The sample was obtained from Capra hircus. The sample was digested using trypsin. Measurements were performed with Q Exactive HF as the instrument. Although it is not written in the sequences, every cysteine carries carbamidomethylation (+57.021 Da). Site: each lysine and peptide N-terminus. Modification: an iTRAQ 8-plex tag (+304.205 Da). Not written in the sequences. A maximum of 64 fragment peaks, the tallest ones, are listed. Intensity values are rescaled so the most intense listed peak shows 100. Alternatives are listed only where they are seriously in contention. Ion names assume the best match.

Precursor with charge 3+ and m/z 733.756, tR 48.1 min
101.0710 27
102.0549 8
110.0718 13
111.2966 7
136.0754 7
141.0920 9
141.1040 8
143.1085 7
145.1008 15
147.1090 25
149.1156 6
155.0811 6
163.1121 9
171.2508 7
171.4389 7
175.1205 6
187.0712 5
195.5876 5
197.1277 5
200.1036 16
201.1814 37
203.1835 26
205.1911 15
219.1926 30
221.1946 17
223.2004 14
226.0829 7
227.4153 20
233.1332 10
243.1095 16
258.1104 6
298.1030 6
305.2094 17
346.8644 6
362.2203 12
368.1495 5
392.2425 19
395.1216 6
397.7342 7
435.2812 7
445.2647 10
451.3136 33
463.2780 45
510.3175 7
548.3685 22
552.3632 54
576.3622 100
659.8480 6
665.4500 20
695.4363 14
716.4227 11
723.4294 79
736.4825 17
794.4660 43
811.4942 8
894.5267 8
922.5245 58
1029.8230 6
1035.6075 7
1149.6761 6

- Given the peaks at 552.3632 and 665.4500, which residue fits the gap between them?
  For a gap of 113.0868, the match is leucine or isoleucine (L/I), with residue mass 113.0841.

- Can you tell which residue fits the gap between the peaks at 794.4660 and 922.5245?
  The spacing comes out at 128.0585. That corresponds to glutamine (Q), residue mass 128.0586.

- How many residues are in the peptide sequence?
  15 residues.

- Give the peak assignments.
  451.3136,y1
552.3632,y2
665.4500,y3
736.4825,y4
392.2425,b1
463.2780,b2
576.3622,b3
723.4294,b4
794.4660,b5
922.5245,b6
1035.6075,b7
445.2647,b2-H2O
435.2812,a2
548.3685,a3
695.4363,a4
894.5267,a6
187.0712,int(GE)
200.1036,int(AQ)
243.1095,int(NQ)
101.0710,immonium Q
102.0549,immonium E
305.2094,intact tag

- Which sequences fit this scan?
  - SALFAQLNQGEAITK	99%

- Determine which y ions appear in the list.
  y1, y2, y3 and y4.